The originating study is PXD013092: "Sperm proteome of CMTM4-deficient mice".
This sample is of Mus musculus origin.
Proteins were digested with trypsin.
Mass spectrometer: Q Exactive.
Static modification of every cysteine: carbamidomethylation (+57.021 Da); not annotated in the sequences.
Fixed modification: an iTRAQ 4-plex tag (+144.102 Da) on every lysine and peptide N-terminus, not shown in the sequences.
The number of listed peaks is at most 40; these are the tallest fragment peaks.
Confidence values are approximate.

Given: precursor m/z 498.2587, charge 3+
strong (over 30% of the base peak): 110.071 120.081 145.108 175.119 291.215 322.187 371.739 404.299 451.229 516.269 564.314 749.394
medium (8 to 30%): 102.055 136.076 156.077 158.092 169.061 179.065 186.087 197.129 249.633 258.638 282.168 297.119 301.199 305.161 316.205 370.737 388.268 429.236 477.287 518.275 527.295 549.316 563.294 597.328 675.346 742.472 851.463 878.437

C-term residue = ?
Arginine [R].

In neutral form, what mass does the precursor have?
(m/z − 1.00728) × 3 = 1491.754 Da.

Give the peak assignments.
175.12 y1; 322.19 y2; 451.23 y3; 564.31 y4; 749.39 y6; 878.44 y7; 282.17 b1; 429.24 b2; 516.27 b3; 258.64 b3^2; 158.09 y1-17; 305.16 y2-17; 675.35 y5-17; 249.63 b3-18^2; 597.33 b4-18; 186.09 int. GQ; 102.06 Imm-E; 110.07 Imm-H; 120.08 Imm-F; 145.11 tag ion

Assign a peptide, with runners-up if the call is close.
HFSVEGQLEFR - very strong, 99%

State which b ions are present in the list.
b1, b2 and b3.

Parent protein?
Heat shock protein HSP 90-alpha (Hsp90aa1, P07901), residues 329 to 339 (not unique: other genes encoding it, 1).